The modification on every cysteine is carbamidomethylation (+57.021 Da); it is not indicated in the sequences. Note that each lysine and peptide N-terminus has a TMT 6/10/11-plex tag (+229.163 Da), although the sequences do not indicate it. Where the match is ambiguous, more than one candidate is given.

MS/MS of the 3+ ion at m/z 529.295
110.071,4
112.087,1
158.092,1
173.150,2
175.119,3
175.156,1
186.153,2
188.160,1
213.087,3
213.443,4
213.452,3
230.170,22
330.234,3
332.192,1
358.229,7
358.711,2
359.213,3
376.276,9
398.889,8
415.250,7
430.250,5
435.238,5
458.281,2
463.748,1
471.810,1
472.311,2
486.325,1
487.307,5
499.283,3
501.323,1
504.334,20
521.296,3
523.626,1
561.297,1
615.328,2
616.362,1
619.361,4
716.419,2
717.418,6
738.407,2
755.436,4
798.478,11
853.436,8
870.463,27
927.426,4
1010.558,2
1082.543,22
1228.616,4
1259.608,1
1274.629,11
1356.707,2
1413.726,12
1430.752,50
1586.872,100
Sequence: QGPSRDPDQK [very high]
PTMs: only the fixed ones
Explained intensity: 35%
Cleavages seen: 7 of 9
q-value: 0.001
From protein: Nidogen-1 (NID1, P14543)
Termini: one end was not made by the enzyme
Residues whose order the peaks leave open: P3-R5
Ions assigned: 112.087 immonium R-NH3 | 230.170 intact tag | 330.234 a(1) | 358.229 b(1) | 358.711 y(4)++ | 376.276 y(1) | 415.250 b(2) | 486.325 y(2)-H2O | 487.307 y(2)-NH3 | 504.334 y(2) | 619.361 y(3) | 716.419 y(4) | 738.407 b(5)-NH3 | 755.436 b(5) | 853.436 b(6)-NH3 | 870.463 b(6) | 1082.543 b(8)

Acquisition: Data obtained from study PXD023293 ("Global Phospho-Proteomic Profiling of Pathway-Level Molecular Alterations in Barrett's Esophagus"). The sample originates from Homo sapiens. Proteolytic enzyme: trypsin. The instrument in this experiment was Q Exactive HF-X. Fragments with a clear isotope pattern were recalculated as singly charged ions.